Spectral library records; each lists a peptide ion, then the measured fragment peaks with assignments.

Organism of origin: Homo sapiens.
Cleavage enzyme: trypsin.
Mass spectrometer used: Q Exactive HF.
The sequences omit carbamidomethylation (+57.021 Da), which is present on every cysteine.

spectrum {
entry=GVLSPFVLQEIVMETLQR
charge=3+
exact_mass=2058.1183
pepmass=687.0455
# Mass, intensity, label
157.0971, 320, b2
168.9987, 73, 
169.1337, 104, 
172.0350, 82, 
175.1191, 407, y1
185.1656, 110, VL-28 internal
199.1086, 78, 
199.1798, 149, 
201.1236, 123, LS internal
204.7266, 74, 
211.1441, 81, 
213.1587, 98, VL internal
215.1400, 82, TL internal
217.1345, 357, PF-28 internal
228.1347, 95, 
231.0610, 102, 
242.1491, 109, LQ internal
245.1293, 468, PF internal
258.1082, 84, QE internal
270.1808, 278, b3
303.1776, 114, y2
303.9978, 174, 
332.1615, 107, SPF internal
344.1972, 328, PFV internal
357.2124, 184, b4
371.1893, 113, LQE internal
378.1265, 116, 
393.8690, 74, 
396.1702, 73, 
416.2592, 114, y3
457.2757, 120, 
517.3112, 270, y4
646.3543, 598, y5
703.3951, 78, 
714.3841, 184, PFVLQE internal
777.3943, 934, y6
876.4596, 1000, y7
902.4868, 133, 
930.5533, 128, 
989.5311, 146, y8
1118.5790, 158, y9
1128.6477, 97, 
1246.6500, 131, y10
1282.0016, 99, 
1359.7152, 146, y11
}
Match confidence: 0.99

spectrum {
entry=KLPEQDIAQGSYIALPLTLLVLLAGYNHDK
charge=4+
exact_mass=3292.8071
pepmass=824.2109
# Mass, intensity, label
155.0808, 71, 
157.1331, 83, IA-28 internal
183.1485, 265, LP-28 internal
185.1283, 244, IA internal
200.1024, 176, y3^2
201.1229, 162, 
211.1447, 298, LP internal
227.1021, 203, PE internal
242.1862, 168, b2
249.1593, 217, YI-28 internal
255.1079, 199, 
262.1408, 71, y2
277.1542, 198, YI internal
282.1807, 81, ALP internal
290.1129, 88, 
294.1806, 469, PLT-18 internal
303.9548, 79, 
312.1926, 352, PLT internal
348.1913, 217, YIA internal
355.1603, 182, PEQ internal
399.1977, 179, y3
407.2662, 329, 
425.2769, 373, LPLT internal
470.1876, 510, PEQD internal
492.2446, 70, 
510.3619, 182, 
513.2401, 177, y4
538.3588, 509, PLTLL internal
555.2761, 184, 
575.2925, 74, b11-18^2
583.2721, 382, PEQDI internal
591.3882, 161, 
609.3934, 96, 
619.4152, 75, 
637.4309, 309, PLTLLV internal
654.3055, 196, PEQDIA internal
676.3027, 178, y5
711.3669, 381, b6
716.2951, 70, y6-17
722.4788, 198, 
733.3253, 1000, y6
750.5078, 269, 
782.3633, 99, 
783.3917, 72, 
804.3649, 922, y7
821.5453, 179, 
833.9727, 235, y15^2
863.5950, 93, 
895.4803, 524, b8
917.4459, 864, y8
934.6180, 159, 
1030.5332, 917, y9
1080.5649, 85, b10
1129.5985, 622, y10
1131.5861, 197, 
1149.5869, 333, b11-18
1167.5873, 377, b11
1242.6823, 527, y11
1244.6768, 70, 
1330.6464, 248, b12
1355.7482, 263, y12
1456.8048, 210, y13
1457.7865, 173, 
1666.9479, 531, y15
}
Match confidence: 0.99

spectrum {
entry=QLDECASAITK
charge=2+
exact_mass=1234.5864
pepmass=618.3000
# Mass, intensity, label
147.1124, 617, y1
155.0812, 98, 
169.1333, 93, 
175.1186, 299, 
196.1440, 466, 
197.1279, 1000, 
212.1026, 210, 
214.1544, 615, a2
224.1389, 220, b2-18
225.1226, 354, b2-17
226.1183, 113, 
226.1538, 231, 
228.1704, 120, 
230.1498, 199, y2-18
242.1494, 157, b2
244.0964, 151, 
244.1648, 960, 
245.0762, 398, DE internal
248.1598, 784, y2
272.0700, 141, EC-18 internal
288.2012, 301, 
290.0810, 107, EC internal
339.1641, 173, b3-18
340.1494, 301, b3-17
361.2437, 285, y3
372.1341, 102, 
390.1461, 93, CASA internal
405.1085, 103, DEC internal
432.2786, 206, y4
468.2093, 109, b4-18
469.1944, 140, b4-17
519.3135, 495, y5
558.2495, 105, 
558.7477, 133, 
559.2476, 195, 
564.2303, 109, 
568.3043, 167, 
590.3507, 610, y6
596.3331, 372, 
608.8033, 108, 
609.2985, 385, parent-18^2
647.2686, 134, 
662.3316, 94, 
698.4152, 93, 
746.3386, 113, 
750.3793, 572, y7
768.2995, 107, 
786.3083, 123, b7-18
818.4568, 219, 
824.4247, 135, 
839.3372, 126, 
857.3434, 366, b8-18
861.4164, 100, y8-18
879.4176, 243, y8
892.4426, 167, 
894.4630, 144, 
929.4907, 102, 
970.4285, 174, b9-18
993.5248, 92, 
994.4472, 722, y9
995.4367, 163, 
1007.5020, 289, 
1035.5172, 126, 
1107.5314, 102, y10
}
Match confidence: 0.99

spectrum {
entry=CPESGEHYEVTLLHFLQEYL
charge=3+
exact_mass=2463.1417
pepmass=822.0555
# Mass, intensity, label
147.1119, 146, 
159.0912, 354, 
175.0529, 348, 
175.1180, 410, 
201.1227, 151, 
212.1028, 141, 
213.0675, 161, 
215.1383, 148, 
230.0935, 172, a2
240.0964, 127, 
241.0613, 197, 
242.1491, 363, 
245.1273, 132, 
247.1065, 344, 
251.1487, 136, 
265.1176, 420, 
285.1328, 389, 
288.1357, 208, 
290.1447, 131, 
293.1096, 148, 
295.1656, 981, y2
303.9528, 150, 
380.2030, 117, 
387.1307, 432, b3
398.2194, 139, 
399.1451, 179, b7^2
511.2967, 132, LLHF internal
526.2764, 170, 
534.2513, 141, y4-18
591.2820, 124, 
636.2417, 128, b11-18^2
655.3151, 131, 
660.2281, 168, b6
692.7908, 379, b12-18^2
719.3290, 120, 
768.3715, 174, 
797.2829, 540, b7
826.8599, 382, b14^2
853.4941, 120, 
884.4080, 148, 
900.3951, 205, b15^2
929.3509, 139, 
934.4189, 143, 
956.9310, 140, b16^2
982.5317, 157, 
993.4946, 136, 
1013.4390, 159, 
1013.9693, 119, 
1020.9641, 188, b17^2
1027.4713, 120, 
1027.9590, 127, 
1081.5996, 194, 
1084.0170, 119, 
1085.0121, 122, 
1089.3724, 144, b9
1111.5068, 123, 
1112.5160, 188, 
1188.4476, 149, b10
1249.6718, 145, 
1402.5763, 199, b12
1487.6716, 117, a13
1498.6514, 173, 
1499.6572, 175, 
1515.6692, 1000, b13
}
Match confidence: 0.99

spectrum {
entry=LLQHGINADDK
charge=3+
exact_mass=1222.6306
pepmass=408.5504
# Mass, intensity, label
147.1121, 558, y1
175.1183, 260, 
179.5499, 64, 
186.0874, 98, NA internal
191.3816, 62, 
195.0878, 276, HG internal
199.1800, 568, a2
209.0918, 91, 
220.1187, 154, 
221.1034, 272, 
226.1164, 75, 
245.1134, 86, y2-17
246.1574, 80, 
248.1131, 157, 
249.0981, 417, 
262.1389, 1000, y2
284.0856, 90, 
299.5518, 65, 
306.1191, 120, 
344.1667, 62, 
377.1674, 73, y3
391.2100, 130, 
448.2037, 156, y4
495.2590, 68, 
512.0452, 67, 
562.2410, 262, y5
603.3098, 104, 
608.2771, 156, 
675.3233, 91, y6
678.3491, 244, 
719.3170, 83, 
723.3043, 90, 
732.3489, 430, y7
869.4057, 289, y8
}
Match confidence: 0.99